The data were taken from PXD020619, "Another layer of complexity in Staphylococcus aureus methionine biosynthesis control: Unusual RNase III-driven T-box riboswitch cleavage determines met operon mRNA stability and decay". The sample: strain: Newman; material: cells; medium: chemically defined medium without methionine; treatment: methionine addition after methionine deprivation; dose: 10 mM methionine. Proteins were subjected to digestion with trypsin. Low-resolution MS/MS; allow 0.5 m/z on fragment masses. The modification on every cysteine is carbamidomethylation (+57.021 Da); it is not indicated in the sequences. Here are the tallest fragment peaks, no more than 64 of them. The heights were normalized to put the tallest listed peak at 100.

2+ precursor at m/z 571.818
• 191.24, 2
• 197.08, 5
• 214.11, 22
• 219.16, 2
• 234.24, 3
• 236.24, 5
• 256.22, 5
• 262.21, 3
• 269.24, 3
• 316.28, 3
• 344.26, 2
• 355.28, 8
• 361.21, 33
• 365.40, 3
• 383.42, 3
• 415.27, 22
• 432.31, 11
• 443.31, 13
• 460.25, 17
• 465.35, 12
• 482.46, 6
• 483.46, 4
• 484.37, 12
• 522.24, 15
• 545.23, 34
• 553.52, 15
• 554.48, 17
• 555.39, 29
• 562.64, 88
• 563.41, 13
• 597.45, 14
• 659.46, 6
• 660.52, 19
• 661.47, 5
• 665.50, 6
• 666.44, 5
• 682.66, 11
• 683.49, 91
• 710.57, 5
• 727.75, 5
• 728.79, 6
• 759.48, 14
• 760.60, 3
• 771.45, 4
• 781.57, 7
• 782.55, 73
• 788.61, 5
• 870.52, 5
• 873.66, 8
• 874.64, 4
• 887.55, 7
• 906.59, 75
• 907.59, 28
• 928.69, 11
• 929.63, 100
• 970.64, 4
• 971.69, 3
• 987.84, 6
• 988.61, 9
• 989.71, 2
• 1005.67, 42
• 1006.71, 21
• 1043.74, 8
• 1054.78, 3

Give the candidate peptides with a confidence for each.
VNFVQAEVTK[Label:13C(6)15N(2)]
Match probability: 99%

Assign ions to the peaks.
197.08: b2-17
214.11: b2
256.22: y2
344.26: b3-17
355.28: y3
361.21: b3
432.31: a4
443.31: b4-17
460.25: b4
465.35: y8^2
484.37: y4
522.24: y9^2
555.39: y5
562.64: precursor-18^2
659.46: b6
665.50: y6-18
683.49: y6
771.45: b7-17
782.55: y7
870.52: b8-17
887.55: b8
929.63: y8
970.64: b9-18
988.61: b9
989.71: b9+i
1043.74: y9